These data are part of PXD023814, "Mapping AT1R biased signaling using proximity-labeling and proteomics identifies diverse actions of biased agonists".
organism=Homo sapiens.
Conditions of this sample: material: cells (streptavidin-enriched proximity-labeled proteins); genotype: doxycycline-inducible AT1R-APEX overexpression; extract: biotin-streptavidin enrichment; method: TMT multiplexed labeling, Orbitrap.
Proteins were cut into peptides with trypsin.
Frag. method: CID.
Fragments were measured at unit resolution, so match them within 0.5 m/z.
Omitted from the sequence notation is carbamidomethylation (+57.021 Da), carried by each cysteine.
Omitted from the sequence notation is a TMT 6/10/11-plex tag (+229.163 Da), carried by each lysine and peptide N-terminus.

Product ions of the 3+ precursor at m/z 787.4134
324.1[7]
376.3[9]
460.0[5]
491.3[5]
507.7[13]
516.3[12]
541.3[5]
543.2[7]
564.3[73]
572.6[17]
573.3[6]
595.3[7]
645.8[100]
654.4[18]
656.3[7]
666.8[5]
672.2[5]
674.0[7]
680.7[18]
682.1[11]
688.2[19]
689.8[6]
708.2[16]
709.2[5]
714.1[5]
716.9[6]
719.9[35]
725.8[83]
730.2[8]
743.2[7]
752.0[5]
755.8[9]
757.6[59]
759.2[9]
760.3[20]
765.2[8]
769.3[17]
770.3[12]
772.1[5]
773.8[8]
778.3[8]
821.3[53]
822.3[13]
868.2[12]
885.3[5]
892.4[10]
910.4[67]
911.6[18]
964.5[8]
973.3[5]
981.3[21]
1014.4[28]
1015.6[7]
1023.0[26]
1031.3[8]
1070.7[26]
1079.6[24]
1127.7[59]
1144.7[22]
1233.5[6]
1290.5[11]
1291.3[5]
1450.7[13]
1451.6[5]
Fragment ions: b9^2 at 645.8, b10^2 at 725.8, b8^2 at 564.3, y9 at 910.4, b8 at 1127.7, b7 at 1014.4, b16^2 at 1023.0, b17-18^2 or y10 at 1070.7, b17^2 at 1079.6, b10 at 1450.7, b7^2 at 507.7, b9 at 1290.5, b15-18^2 at 964.5, b4 at 656.3, b3 at 543.2, b10-18^2 at 716.9, y11 at 1233.5, b6 at 885.3, b9 iso1 at 1291.3, b10 iso1 at 1451.6
Best match: EAILNDEIYCPPETAVLLA, 99%
Modifications: only the fixed ones
Chemical formula: C103[13C]4H171N22[15N]O34S
Theoretical neutral mass: 2359.2184 Da
Protein: Radixin (RDX, P35241)
Residues: 108-126
Measured neutral mass: 2359.218 Da
Specificity: one end was not made by the enzyme
Order taken from the database: E1-I3, N5-D6, P11-V16, L18-A19